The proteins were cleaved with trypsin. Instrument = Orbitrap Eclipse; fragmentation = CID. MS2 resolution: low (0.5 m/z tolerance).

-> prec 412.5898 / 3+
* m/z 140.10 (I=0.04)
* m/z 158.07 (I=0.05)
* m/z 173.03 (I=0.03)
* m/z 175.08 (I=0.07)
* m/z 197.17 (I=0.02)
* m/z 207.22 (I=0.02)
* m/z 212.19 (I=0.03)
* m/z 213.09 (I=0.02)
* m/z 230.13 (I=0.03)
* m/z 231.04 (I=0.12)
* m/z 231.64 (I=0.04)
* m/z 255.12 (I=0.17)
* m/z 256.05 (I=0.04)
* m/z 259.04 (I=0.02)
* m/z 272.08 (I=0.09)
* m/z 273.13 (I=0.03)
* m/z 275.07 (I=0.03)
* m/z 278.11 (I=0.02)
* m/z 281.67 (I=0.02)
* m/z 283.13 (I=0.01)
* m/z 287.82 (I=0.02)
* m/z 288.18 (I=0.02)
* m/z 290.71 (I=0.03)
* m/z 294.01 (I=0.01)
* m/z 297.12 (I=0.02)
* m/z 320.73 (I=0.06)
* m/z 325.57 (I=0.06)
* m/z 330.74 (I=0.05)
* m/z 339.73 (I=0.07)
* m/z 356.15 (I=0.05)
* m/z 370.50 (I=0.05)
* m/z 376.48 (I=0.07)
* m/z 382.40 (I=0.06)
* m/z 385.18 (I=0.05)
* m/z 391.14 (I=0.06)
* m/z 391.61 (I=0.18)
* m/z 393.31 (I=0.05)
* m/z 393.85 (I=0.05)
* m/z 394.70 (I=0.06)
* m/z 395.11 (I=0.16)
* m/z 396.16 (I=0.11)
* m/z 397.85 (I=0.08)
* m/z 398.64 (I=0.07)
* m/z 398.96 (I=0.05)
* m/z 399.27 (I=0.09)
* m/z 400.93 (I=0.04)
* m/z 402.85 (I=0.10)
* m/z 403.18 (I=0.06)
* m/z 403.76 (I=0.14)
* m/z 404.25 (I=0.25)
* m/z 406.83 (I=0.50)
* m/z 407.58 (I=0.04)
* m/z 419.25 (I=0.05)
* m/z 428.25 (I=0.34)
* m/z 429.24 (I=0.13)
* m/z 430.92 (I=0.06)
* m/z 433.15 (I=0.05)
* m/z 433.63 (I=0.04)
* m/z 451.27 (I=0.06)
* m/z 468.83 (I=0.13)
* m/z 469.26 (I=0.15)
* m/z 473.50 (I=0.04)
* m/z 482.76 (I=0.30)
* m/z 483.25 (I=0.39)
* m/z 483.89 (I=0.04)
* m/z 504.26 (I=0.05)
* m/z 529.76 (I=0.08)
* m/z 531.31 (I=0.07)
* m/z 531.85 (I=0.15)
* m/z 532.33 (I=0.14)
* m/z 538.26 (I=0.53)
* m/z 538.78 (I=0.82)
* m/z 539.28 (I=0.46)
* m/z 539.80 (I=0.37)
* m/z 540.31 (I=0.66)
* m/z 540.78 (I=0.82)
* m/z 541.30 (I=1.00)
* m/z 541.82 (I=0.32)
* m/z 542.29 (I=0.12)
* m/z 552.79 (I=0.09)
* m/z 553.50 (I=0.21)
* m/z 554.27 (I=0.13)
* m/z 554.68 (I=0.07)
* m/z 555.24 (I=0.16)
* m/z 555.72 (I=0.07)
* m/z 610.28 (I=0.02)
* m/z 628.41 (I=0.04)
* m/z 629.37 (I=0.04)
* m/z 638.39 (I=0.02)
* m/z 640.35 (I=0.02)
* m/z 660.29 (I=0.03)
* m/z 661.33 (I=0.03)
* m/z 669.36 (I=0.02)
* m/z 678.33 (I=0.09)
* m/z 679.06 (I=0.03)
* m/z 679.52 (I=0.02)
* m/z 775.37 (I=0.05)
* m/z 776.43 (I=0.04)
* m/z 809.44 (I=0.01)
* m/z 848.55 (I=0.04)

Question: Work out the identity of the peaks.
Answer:
y(1)+ +R	175.08
y(2)+ +P	272.08
y(4)+ +GV	428.25
y(5)+ +L	541.30
y(6)+ +S	628.41
y(7)+ +F	775.37
b(1)++ +[TMTpro]-R	231.04
b(6)++	483.25
y(2)-NH3+	255.12
b(3)-NH3+	678.33
p-H2O+++	406.83
y(4)+ iso1	429.24

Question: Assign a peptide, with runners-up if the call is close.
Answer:
1. [TMTpro]-RFSLGVPR	99%

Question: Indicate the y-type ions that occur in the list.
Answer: y1, y2, y4, y5, y6 and y7.